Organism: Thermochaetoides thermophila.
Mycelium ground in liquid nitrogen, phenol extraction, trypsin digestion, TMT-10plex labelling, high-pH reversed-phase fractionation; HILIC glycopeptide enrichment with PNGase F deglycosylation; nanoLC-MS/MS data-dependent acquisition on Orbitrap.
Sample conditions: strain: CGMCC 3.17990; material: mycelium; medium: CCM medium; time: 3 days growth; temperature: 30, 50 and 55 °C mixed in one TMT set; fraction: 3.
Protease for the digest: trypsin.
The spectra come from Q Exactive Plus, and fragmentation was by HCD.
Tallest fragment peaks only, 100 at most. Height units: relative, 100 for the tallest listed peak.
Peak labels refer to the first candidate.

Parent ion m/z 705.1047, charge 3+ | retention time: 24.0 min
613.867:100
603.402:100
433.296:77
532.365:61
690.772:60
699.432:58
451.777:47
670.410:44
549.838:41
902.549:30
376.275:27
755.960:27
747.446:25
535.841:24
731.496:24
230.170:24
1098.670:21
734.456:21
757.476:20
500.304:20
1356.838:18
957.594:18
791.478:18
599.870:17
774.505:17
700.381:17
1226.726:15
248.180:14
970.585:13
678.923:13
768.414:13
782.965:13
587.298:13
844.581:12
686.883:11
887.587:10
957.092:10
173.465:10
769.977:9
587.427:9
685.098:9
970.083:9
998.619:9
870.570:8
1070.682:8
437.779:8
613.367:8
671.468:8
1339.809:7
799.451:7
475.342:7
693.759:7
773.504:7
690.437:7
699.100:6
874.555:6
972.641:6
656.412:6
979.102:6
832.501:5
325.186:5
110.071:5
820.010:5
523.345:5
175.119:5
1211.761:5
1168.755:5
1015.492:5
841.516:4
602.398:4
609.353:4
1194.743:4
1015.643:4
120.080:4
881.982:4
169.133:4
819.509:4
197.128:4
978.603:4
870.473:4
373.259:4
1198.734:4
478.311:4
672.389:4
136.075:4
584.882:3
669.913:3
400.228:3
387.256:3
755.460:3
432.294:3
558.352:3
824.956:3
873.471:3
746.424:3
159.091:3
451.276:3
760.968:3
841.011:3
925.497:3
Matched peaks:
159.091	immonium W
230.170	tag ion
376.275	y1
387.256	b2^2
451.777	b3^2
500.304	y6^2
549.838	y7^2
587.427	b1
699.100	p-H2O^3
699.432	b7^2
747.446	b8-H2O^2
773.504	b2
874.555	a3
902.549	b3
998.619	b4-NH3
1015.643	b4
1098.670	y7
1194.743	b6-NH3
1211.761	b6
Candidate: [TMT6plex]-K[TMT6plex]WEIVPWNIIK[TMT6plex]
Confidence in the match: 0.20
Alternatives: [TMT6plex]-K[TMT6plex]WEIVPWINIK[TMT6plex] (0.15); something unlisted (0.65)
Two adjacent residues could be the other way round.